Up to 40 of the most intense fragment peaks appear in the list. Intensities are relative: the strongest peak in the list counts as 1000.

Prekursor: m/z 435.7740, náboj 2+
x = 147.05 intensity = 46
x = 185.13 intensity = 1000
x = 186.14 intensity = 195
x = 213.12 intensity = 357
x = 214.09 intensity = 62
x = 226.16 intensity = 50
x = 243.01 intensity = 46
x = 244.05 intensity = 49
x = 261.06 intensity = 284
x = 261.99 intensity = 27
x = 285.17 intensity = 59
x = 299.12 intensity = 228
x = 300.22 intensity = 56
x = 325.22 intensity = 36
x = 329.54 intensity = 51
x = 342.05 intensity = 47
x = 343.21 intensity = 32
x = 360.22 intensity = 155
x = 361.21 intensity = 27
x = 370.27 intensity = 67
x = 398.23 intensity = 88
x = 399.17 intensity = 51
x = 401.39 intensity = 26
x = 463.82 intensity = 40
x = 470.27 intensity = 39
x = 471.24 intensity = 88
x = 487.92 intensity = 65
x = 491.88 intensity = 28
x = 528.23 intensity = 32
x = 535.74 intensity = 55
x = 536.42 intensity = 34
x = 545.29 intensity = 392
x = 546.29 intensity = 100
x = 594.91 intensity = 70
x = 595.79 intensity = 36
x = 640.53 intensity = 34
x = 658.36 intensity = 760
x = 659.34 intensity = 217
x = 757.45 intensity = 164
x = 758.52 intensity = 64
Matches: {"IVIGQVNK": "99%"}
Calculated mass: 869.5335 Da
Bonds covered: 6 of 7
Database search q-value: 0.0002
Protein match: 4-hydroxybutyrate coenzyme A transferase (cat, D6GQD7)
Location: 148-155
Measured neutral mass: 869.533 Da
Order not shown by the fragments: G4-Q5
Interpreted peaks: 147.05 = y1+, 185.13 = a2+, 213.12 = b2+, 244.05 = y2-NH3+, 261.06 = y2+, 360.22 = y3+, 361.21 = y3+ M+1, 470.27 = y4-H2O+, 471.24 = y4-NH3+, 528.23 = y5-NH3+, 545.29 = y5+, 546.29 = y5+ M+1, 658.36 = y6+, 659.34 = y6+ M+1, 757.45 = y7+, 758.52 = y7+ M+1

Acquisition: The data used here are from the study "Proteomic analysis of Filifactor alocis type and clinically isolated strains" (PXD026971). Sampled organism(s): Filifactor alocis. Sample details: material: cells; medium: fastidious anaerobe agar; time: 3 days; extract: tryptic digest (PreOmics iST). Peptides were produced with trypsin as the protease. Setup: Orbitrap Fusion, HCD. The fragment scans are low resolution (about ±0.5 m/z).